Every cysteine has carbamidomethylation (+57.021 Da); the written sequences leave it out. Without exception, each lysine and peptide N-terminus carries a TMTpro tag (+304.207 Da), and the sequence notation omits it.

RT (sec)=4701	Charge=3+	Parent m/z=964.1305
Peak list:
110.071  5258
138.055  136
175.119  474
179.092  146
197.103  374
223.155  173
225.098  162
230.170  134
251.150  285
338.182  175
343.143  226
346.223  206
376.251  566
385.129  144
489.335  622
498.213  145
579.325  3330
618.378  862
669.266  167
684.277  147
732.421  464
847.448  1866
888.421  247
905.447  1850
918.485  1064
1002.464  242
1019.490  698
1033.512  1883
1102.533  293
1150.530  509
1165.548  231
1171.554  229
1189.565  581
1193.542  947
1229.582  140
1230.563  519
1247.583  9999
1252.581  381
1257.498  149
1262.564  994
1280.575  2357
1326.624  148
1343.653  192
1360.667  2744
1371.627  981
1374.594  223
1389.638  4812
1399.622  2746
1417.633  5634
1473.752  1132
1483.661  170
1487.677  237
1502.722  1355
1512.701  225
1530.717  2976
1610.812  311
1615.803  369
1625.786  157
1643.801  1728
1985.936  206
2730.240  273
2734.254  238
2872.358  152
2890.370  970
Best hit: ALENDADCSHLLPMNPNDGSLFR - very high
Mods: only the fixed ones | Molecular formula: C116[13C]7H193N33[15N]2O41S2 | Matched intensity: 93% | Bonds covered: 17 of 22 | Protein: Plastin 1 (Pls1, A0A0G2QC04) | Protein's organism: Rattus norvegicus | Observed mass: 2889.370 Da | Order not shown by the fragments: P16-D18, G19-F22
Labelled peaks: 175.119 y(1), 579.325 y(5), 905.447 y(8), 1019.490 y(9), 1150.530 y(10), 1247.583 y(11), 1360.667 y(12), 1473.752 y(13), 1610.812 y(14), 376.251 b(1), 489.335 b(2), 618.378 b(3), 732.421 b(4), 847.448 b(5), 918.485 b(6), 1033.512 b(7), 1193.542 b(8), 1280.575 b(9), 1417.633 b(10), 1530.717 b(11), 1643.801 b(12), 1985.936 b(15), 888.421 y(8)-NH3, 1002.464 y(9)-NH3, 1229.582 y(11)-H2O, 1230.563 y(11)-NH3, 1262.564 b(9)-H2O, 1399.622 b(10)-H2O, 1512.701 b(11)-H2O, 1625.786 b(12)-H2O, 1165.548 a(8), 1252.581 a(9), 1389.638 a(10), 1502.722 a(11), 1615.803 a(12), 2890.370 parent, 197.103 internal SH-CO, 223.155 internal HL-CO, 225.098 internal SH, 251.150 internal HL, 338.182 internal SHL, 343.143 internal PMN, 385.129 internal CSH, 498.213 internal CSHL, 669.266 internal PMNPND, 110.071 Imm-H

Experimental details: Species: Rattus norvegicus. Sample conditions: material: hippocampus; time: young adult (8 weeks old at start); tmt mix: ethanol gavage and water gavage rats; fraction: 19. The peptides come from proteins digested with trypsin. The instrument in this experiment was Q Exactive HF.